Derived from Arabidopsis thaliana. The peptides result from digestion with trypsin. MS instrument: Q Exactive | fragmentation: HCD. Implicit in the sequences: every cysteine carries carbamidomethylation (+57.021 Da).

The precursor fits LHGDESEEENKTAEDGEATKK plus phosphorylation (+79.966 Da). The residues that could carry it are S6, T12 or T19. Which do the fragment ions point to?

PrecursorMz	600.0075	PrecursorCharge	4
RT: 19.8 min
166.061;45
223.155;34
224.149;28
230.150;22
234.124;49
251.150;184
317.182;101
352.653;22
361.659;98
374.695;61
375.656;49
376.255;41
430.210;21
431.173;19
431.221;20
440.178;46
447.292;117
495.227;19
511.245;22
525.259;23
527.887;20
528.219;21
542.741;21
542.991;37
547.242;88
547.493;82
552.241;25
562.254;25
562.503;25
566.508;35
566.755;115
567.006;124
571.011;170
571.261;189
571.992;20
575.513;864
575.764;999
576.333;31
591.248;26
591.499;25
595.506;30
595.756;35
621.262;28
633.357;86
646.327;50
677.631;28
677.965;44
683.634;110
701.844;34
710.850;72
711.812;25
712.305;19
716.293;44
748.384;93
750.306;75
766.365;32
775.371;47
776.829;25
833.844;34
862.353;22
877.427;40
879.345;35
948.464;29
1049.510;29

The modification lies on S6, hence LHGDES[Phospho]EEENKTAEDGEATKK. S6, not T12, is consistent with y(12)^2 at 646.327, y(13)^2 at 710.850 and y(14)^2 at 775.371. The observation of y(6)^2 at 317.182, y(4) at 447.292 and y(7) at 748.384 is consistent with S6 and inconsistent with T19.

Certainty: 99%
Peak annotations: 575.76: p-98^4 M+1, 575.51: p-98^4, 251.15: b(2), 447.29: y(4), 317.18: y(6)^2, 748.38: y(7), 633.36: y(6), 750.31: b(7)-98, 710.85: y(13)^2, 374.70: y(7)^2, 646.33: y(12)^2, 375.66: b(7)-98^2, 775.37: y(14)^2, 440.18: b(8)-98^2, 716.29: y(19)^3, 376.26: y(3), 877.43: y(8), 879.35: b(8)-98, 595.76: p-17^4, 833.84: b(15)-98^2, 223.16: a(2), 701.84: y(13)-18^2, 766.37: y(14)-18^2, 576.33: y(5), 595.51: p-18^4, 948.46: y(9), 1049.51: y(10), 621.26: b(6)-98, 224.15: y(4)^2, 552.24: b(5), 711.81: b(13)-98^2, 525.26: y(10)^2, 230.15: internal KT, 862.35: b(16)-98^2, 430.21: y(8)-18^2, 431.22: y(12)^3